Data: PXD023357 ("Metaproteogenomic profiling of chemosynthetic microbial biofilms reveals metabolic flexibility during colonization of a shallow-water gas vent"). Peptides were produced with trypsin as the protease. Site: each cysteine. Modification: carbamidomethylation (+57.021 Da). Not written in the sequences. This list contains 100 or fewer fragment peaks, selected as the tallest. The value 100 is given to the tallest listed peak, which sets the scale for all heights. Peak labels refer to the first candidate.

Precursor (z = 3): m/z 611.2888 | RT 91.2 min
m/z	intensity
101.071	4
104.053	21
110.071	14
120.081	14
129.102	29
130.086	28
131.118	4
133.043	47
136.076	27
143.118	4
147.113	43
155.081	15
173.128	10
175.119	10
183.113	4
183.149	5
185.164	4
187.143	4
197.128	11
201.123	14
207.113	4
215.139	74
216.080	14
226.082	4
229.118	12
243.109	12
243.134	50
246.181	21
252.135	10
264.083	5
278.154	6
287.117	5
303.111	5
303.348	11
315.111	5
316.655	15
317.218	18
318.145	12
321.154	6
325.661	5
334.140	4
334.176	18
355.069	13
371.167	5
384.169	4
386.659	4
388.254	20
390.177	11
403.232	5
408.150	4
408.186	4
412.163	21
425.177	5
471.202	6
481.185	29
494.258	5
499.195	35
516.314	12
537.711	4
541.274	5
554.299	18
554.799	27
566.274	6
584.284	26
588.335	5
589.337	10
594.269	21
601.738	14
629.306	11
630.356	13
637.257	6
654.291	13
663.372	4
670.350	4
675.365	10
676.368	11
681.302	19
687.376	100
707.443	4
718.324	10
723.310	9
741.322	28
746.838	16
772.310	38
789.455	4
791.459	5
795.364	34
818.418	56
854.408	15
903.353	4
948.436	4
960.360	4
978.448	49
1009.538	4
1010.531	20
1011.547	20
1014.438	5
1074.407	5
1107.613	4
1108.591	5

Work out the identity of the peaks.
687.38 y(7) | 215.14 a(2) | 818.42 y(8) | 243.13 b(2) | 978.45 y(9) | 133.04 C(cam) immonium | 147.11 y(1) | 499.20 internal PPGCS | 795.36 y(15)++ | 129.10 y(1)-H2O | 130.09 y(1)-NH3 | 741.32 b(7) | 104.05 M immonium | 412.16 internal PPGC | 246.18 y(2) | 388.25 y(4) | 317.22 y(3) | 746.84 y(14)++ | 854.41 b(8) | 155.08 internal PG | 201.12 internal SL | 654.29 b(6) | 630.36 y(6) | 243.11 internal NQ | 516.31 y(5) | 173.13 internal SL-CO | 252.14 internal PPG | 723.31 b(7)-H2O | 303.11 internal MGN | 1014.44 b(9) | 371.17 internal GNQA | 494.26 b(5) | 315.11 internal PGC | 101.07 Q immonium | 183.11 internal SL-H2O | 670.35 y(7)-NH3

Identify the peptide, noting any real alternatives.
- IEPPGCSLCMGNQAAVK, confident

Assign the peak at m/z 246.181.
The ion y(2) gives the peak at m/z 246.181; it corresponds to the last 2 residues (VK), charge 1+.

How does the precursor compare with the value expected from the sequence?
The m/z should be 611.2882 in theory, so the error is +1.0 ppm.

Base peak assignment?
Identity of m/z 687.376: y(7) - the last 7 residues (GNQAAVK), charge 1+.